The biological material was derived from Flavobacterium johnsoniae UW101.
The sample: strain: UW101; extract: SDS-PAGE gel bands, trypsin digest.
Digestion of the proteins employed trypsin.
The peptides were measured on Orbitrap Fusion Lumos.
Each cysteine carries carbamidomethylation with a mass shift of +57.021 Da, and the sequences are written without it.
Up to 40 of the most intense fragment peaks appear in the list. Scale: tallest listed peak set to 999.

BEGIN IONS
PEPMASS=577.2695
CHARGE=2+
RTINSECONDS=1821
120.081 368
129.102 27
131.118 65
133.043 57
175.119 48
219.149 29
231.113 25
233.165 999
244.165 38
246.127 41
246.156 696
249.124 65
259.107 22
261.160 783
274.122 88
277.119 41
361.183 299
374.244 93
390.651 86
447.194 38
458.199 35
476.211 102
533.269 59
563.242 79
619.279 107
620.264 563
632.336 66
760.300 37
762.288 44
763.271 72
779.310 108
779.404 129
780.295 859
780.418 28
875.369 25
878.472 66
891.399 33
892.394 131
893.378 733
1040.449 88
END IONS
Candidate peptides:
- LFLCGSN(deam)DAR (confidence 99%)
Modified residues: deamidation on N7 | Calculated monoisotopic mass: 1152.5234 Da | Precursor error: +0.9 ppm | Bond coverage: 9 of 9 | Protein's organism: Flavobacterium johnsoniae | Measured neutral mass: 1152.524 Da
Annotated peaks:
  175.119 y1 +R
  246.156 y2 +A
  361.183 y3 +D
  476.211 y4 +N(deam)
  563.242 y5 +S
  620.264 y6 +G
  780.295 y7 +C
  390.651 y7²⁺
  893.378 y8 +L
  447.194 y8²⁺
  1040.449 y9 +F
  261.160 b2 +LF
  374.244 b3 +L
  458.199 y4-H2O
  762.288 y7-H2O
  763.271 y7-NH3
  875.369 y8-H2O
  233.165 a2
  246.127 int. LC-CO
  274.122 int. LC
  120.081 imm(F)
  133.043 imm(C(cam))